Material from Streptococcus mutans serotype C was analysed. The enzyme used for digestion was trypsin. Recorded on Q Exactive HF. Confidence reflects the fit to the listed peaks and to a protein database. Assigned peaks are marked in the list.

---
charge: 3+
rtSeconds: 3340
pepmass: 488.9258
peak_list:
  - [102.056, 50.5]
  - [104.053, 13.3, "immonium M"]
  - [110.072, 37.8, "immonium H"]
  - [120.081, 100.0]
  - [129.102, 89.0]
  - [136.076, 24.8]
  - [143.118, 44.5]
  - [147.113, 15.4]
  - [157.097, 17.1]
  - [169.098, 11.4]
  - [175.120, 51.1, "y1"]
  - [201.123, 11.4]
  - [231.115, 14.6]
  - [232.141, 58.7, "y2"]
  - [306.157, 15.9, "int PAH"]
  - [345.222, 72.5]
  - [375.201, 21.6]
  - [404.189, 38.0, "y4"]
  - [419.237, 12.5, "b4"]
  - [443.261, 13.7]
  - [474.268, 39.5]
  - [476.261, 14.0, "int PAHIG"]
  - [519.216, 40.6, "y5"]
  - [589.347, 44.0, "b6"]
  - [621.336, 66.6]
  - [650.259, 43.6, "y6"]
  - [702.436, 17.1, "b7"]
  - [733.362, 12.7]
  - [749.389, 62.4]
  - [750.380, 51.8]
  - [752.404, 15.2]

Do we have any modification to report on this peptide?
Yes, this peptide carries deamidation on N12.

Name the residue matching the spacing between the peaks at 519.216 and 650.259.
It works out to 131.043, which fits methionine (M) (residue mass 131.040).

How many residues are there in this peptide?
It has 14 residues.

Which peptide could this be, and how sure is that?
IPAHIGIIMDGN(deam)GR
Certainty: 98%

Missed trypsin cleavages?
The peptide contains none.

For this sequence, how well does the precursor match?
We calculate m/z 488.9258, so the error is +0.1 ppm.

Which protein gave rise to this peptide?
Isoprenyl transferase (uppS, Q8DSJ7), residues 16 to 29.